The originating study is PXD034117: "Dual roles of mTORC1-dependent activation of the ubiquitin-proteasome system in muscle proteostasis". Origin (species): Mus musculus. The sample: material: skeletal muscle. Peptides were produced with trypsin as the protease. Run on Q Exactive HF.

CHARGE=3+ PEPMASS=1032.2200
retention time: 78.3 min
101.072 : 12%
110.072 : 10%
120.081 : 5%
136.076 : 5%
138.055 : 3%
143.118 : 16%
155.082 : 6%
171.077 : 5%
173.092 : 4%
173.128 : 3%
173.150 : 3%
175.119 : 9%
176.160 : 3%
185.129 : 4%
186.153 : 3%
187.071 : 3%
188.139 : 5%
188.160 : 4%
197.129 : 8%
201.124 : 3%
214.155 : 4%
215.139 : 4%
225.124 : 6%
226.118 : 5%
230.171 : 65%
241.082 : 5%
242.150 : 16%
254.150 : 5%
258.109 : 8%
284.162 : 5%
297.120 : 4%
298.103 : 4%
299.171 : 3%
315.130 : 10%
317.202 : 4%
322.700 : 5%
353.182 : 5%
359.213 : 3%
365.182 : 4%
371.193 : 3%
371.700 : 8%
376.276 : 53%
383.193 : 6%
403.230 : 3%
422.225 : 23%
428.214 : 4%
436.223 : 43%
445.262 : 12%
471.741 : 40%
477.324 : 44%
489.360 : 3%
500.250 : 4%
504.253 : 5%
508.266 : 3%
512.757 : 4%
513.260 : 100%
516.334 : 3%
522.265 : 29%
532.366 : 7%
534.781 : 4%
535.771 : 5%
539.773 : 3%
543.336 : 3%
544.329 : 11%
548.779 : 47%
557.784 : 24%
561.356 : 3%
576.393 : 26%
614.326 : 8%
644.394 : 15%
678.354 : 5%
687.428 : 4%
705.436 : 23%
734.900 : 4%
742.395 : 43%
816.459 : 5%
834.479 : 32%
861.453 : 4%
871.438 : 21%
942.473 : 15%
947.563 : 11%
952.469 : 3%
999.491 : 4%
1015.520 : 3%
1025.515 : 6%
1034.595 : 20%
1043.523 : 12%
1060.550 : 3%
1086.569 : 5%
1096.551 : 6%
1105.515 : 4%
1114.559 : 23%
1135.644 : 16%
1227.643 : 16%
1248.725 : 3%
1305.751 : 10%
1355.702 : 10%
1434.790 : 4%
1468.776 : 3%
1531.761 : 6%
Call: (tmt)-SQVM(ox)DEATALQLQEGLTSIEEVTK(tmt)
Certainty: near certain
Alternatives: -
PTMs: a TMT 6/10/11-plex tag on the N-terminus, oxidation on M4 and a TMT 6/10/11-plex tag on K24
Molecular formula: C126[13C]8H226N30[15N]2O48S
Monoisotopic mass: 3093.6157 Da
Error: +7.3 ppm
Bond coverage: 14 of 23
Protein: Plectin (Plec, Q9QXS1)
Position in protein: 4044-4067
Observed mass: 3093.638 Da
Explained peaks:
m/z 230.171: cleaved tag
m/z 376.276: y1
m/z 477.324: y2
m/z 742.395: b5-CH4SO
m/z 834.479: y5
m/z 576.393: y3
m/z 1114.559: b9-CH4SO
m/z 705.436: y4
m/z 871.438: b6-CH4SO
m/z 1034.595: y7
m/z 1135.644: y8
m/z 1227.643: b10-CH4SO
m/z 942.473: b7-CH4SO
m/z 445.262: b2
m/z 1043.523: b8-CH4SO
m/z 101.072: immonium Q
m/z 947.563: y6
m/z 544.329: b3
m/z 1355.702: b11-CH4SO
m/z 1305.751: y10
m/z 315.130: internal QEG
m/z 353.182: internal LQE-H2O
m/z 317.202: b1
m/z 297.120: internal QEG-H2O
m/z 687.428: y4-H2O
m/z 1434.790: y11
m/z 428.214: internal LQEG
m/z 516.334: a3
m/z 371.193: internal LQE
m/z 1248.725: y9